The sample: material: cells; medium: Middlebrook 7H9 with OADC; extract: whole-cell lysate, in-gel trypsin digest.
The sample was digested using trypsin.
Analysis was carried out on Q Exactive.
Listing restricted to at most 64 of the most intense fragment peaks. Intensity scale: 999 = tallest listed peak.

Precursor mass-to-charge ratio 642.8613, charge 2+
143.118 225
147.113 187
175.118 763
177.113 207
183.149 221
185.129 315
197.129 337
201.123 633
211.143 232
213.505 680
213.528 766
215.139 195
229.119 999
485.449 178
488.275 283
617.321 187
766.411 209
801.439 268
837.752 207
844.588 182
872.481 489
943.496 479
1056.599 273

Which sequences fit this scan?
1. VELAAALEALER, probability 0.99

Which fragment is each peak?
175.118 -> y1 +R, 488.275 -> y4 +ALE, 617.321 -> y5 +E, 801.439 -> y7 +AL, 872.481 -> y8 +A, 1056.599 -> y10 +LA, 229.119 -> b2 +VE, 201.123 -> a2, 185.129 -> int LA

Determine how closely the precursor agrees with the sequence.
m/z calculated: 642.8615. Resulting error: -0.4 ppm.

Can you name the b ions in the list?
b2.

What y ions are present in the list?
y1, y4, y5, y7, y8 and y10.

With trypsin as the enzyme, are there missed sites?
No site was missed.